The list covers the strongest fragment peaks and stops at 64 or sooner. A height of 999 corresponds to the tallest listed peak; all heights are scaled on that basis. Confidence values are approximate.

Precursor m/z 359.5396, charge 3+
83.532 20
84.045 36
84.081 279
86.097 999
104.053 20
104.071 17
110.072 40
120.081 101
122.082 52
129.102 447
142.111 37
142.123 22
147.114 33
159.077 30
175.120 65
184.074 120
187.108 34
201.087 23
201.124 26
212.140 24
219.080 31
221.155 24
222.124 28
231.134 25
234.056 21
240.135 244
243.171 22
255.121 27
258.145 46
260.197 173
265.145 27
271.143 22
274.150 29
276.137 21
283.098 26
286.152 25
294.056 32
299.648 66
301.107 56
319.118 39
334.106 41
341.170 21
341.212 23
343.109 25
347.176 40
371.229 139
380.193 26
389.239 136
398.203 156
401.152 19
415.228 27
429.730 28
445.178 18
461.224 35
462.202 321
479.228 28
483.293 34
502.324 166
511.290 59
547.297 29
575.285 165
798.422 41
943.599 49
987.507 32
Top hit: KM(ox)ADILEKI - 0.99
Molecular formula: C47H85N11O15S
Theoretical neutral mass: 1075.5947 Da
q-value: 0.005
Organism: Homo sapiens
Precursor neutral mass: 1075.597 Da
Peak identities: 86.097 -> immonium L/I | 462.202 -> b4+ | 84.081 -> immonium K-NH3 | 240.135 -> int EK-H2O | 260.197 -> y2+ | 502.324 -> y4+ | 575.285 -> b5+ | 398.203 -> b4-CH4SO+ | 371.229 -> y3-H2O+ | 389.239 -> y3+ | 511.290 -> b5-CH4SO+ | 258.145 -> int EK | 334.106 -> int M(ox)AD | 347.176 -> b3+ | 84.045 -> immonium E-H2O | 219.080 -> int M(ox)A | 212.140 -> b2-CH4SO+ | 243.171 -> y2-NH3+ | 276.137 -> b2+ | 104.053 -> immonium M | 445.178 -> b4-NH3+

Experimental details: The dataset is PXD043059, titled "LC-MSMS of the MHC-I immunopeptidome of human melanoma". The sample analysed here came from Homo sapiens. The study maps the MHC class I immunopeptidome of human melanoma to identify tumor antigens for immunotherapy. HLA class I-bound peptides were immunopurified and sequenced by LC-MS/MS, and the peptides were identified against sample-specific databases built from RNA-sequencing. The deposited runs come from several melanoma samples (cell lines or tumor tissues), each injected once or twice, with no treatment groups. Recorded for this sample: extract: MHC class I immunoprecipitated peptides. No protease was added before measurement. Acquisition was done on orbitrap.